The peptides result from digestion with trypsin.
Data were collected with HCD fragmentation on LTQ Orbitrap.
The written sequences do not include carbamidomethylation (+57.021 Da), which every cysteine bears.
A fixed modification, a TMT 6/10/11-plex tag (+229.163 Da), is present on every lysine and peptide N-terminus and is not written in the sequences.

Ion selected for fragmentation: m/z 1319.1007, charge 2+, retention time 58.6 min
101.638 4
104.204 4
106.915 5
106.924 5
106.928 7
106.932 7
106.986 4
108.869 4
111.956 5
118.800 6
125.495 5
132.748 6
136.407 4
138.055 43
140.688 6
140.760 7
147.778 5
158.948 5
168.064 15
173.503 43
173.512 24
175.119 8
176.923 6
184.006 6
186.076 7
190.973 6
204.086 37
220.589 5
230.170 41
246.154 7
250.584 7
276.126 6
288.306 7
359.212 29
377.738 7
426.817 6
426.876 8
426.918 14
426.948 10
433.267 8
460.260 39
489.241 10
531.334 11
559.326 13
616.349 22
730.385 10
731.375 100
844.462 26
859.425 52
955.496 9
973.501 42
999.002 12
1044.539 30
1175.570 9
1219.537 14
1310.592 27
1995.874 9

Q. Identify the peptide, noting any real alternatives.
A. ETVGDLEAMNEMNDELQENAR (confident)

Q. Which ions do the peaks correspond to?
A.
  175.119 y_1
  230.170 cleaved tag
  246.154 y_2
  359.212 b_1
  460.260 b_2
  489.241 y_4
  531.334 a_3
  559.326 b_3
  616.349 b_4
  730.385 y_6
  731.375 b_5
  844.462 b_6
  859.425 y_7
  955.496 b_7-H2O
  973.501 b_7
  1044.539 b_8
  1175.570 b_9
  1219.537 y_10
  1310.592 p-NH3 2+

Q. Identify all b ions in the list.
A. b1, b2, b3, b4, b5, b6, b7, b8 and b9.

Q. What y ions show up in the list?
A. y1, y2, y4, y6, y7 and y10.